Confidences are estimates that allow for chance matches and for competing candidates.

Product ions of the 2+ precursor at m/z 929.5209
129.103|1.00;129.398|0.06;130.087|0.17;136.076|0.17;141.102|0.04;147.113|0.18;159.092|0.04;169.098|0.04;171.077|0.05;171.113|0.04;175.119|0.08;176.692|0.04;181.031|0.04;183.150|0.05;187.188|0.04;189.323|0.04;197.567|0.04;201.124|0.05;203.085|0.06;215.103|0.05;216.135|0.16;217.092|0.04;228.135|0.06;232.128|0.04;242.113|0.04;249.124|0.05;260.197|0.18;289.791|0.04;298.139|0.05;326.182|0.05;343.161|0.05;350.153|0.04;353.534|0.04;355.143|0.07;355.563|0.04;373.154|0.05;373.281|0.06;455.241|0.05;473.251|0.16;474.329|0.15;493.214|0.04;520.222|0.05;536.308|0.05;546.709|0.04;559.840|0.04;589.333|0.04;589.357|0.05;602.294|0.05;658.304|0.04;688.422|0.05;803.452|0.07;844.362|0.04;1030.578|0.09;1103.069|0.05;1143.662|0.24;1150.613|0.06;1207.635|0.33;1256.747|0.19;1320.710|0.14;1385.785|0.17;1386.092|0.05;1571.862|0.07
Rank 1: ASKWELLNLDVDTILK - very strong
Chemical formula: C85H140N20O26; Calculated monoisotopic mass: 1857.0248 Da; Error: +1.3 ppm; Matched intensity: 54%; Observed mass: 1857.027 Da
Marked peaks: 147.113 y1, 260.197 y2, 373.281 y3, 474.329 y4, 589.357 y5, 688.422 y6, 803.452 y7, 1030.578 y9, 1143.662 y10, 1256.747 y11, 1385.785 y12, 1571.862 y13, 473.251 b4, 602.294 b5, 129.103 y1-H2O, 130.087 y1-NH3, 455.241 b4-H2O, 343.161 int. NLD, 159.092 imm W
Likely interfering peptide: MASTFIGNSTAIQELFK (2+, m/z 929.48): 203.085 b2, 536.308 y4, 1150.613 y10, 1207.635 y11, 1320.710 y12

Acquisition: The digestion used trypsin. These spectra were measured on Q Exactive.